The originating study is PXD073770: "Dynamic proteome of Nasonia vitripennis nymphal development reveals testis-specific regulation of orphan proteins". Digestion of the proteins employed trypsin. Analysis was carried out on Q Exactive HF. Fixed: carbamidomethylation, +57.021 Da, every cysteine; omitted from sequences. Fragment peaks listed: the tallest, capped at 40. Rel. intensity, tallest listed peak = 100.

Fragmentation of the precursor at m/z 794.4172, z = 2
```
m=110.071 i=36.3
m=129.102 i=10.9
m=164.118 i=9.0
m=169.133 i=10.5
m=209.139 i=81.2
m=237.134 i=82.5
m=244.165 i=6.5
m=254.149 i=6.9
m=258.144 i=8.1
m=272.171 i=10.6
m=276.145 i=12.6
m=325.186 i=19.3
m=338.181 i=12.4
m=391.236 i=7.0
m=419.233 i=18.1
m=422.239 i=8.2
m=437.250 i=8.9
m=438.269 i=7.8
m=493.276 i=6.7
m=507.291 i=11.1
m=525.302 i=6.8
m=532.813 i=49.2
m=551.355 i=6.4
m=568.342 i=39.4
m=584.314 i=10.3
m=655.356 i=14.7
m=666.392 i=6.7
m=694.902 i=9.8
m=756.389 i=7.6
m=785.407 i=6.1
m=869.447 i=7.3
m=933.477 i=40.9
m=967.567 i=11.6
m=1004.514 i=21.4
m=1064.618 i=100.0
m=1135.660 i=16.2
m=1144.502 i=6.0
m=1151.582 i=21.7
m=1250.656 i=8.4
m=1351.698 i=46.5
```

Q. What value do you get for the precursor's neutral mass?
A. 1586.820 Da, found by subtracting 1.00728 from the m/z and multiplying the difference by 2.

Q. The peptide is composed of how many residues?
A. 14 residues long.

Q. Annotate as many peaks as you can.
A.
mz,ion
422.239,y3
493.276,y4
933.477,y8
1004.514,y9
1151.582,y10
1250.656,y11
1351.698,y12
237.134,b2
338.181,b3
437.250,b4
584.314,b5
655.356,b6
129.102,y1-H2O
258.144,y2-NH3
209.139,a2
785.407,parent-H2O 2+
110.071,imm. H

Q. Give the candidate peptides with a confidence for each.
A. HVTVFAPTNQAFQK
Est. probability: 99%
Another precursor seems to contribute: SLGPVAPPQITQKPR, charge 2, m/z 794.96; its peaks: y2 272.171, b6 525.302, y8 967.567, y9 1064.618, y10 1135.660